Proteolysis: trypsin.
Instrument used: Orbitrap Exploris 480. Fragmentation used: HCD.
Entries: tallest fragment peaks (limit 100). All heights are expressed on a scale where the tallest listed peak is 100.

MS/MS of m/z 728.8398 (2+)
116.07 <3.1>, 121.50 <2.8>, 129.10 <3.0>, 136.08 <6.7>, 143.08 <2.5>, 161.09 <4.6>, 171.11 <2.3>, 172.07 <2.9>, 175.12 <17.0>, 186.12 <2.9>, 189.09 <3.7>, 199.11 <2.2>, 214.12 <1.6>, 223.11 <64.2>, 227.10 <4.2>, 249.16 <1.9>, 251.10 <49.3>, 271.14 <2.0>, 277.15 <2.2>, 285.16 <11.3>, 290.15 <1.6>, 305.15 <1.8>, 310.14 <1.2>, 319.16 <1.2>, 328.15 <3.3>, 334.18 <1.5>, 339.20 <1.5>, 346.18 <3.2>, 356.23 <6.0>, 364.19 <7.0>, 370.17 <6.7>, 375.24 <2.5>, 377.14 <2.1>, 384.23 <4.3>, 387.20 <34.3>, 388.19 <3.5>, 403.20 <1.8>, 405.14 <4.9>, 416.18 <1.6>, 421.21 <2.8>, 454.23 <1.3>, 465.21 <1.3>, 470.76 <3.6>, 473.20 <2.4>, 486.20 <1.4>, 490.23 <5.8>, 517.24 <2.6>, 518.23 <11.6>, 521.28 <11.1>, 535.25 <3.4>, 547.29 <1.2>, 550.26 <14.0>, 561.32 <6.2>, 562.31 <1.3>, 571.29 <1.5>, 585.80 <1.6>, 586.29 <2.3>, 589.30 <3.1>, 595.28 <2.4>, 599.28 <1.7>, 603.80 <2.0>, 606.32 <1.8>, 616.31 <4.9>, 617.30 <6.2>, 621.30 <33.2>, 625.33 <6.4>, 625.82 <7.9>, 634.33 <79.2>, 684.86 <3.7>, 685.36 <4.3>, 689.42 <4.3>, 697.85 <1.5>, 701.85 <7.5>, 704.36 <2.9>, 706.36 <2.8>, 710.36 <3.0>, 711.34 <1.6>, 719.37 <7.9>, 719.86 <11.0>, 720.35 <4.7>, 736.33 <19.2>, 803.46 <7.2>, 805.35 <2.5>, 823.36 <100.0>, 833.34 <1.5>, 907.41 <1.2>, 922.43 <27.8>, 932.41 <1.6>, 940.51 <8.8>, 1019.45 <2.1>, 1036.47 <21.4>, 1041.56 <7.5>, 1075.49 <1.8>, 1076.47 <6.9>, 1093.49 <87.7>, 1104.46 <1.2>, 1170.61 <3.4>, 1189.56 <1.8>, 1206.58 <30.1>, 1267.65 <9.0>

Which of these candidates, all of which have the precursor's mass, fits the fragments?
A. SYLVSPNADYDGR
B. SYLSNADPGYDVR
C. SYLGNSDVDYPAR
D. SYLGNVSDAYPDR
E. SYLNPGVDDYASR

SYLGNVSDAYPDR, listed as D.

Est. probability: 0.99
Ions assigned:
* 136.08 = immonium Y
* 171.11 = int(LG)
* 172.07 = int(GN)
* 175.12 = y1
* 186.12 = int(NV-CO)
* 214.12 = int(NV)
* 223.11 = a2
* 249.16 = int(YL-CO)
* 251.10 = b2
* 271.14 = int(GNV)
* 277.15 = int(YL)
* 285.16 = int(LGN)
* 290.15 = y2
* 334.18 = int(YLG)
* 346.18 = b3-H2O
* 364.19 = b3
* 370.17 = y3-NH3
* 384.23 = int(LGNV)
* 387.20 = y3
* 403.20 = b4-H2O
* 416.18 = int(NVSD)
* 421.21 = b4
* 517.24 = b5-H2O
* 518.23 = b5-NH3
* 535.25 = b5
* 550.26 = y4
* 595.28 = y11-NH3++
* 603.80 = y11++
* 616.31 = b6-H2O
* 617.30 = b6-NH3
* 621.30 = y5
* 736.33 = y6
* 805.35 = y7-H2O
* 823.36 = y7
* 907.41 = b9
* 922.43 = y8
* 1019.45 = y9-NH3
* 1036.47 = y9
* 1075.49 = y10-H2O
* 1076.47 = y10-NH3
* 1093.49 = y10
* 1189.56 = y11-NH3
* 1206.58 = y11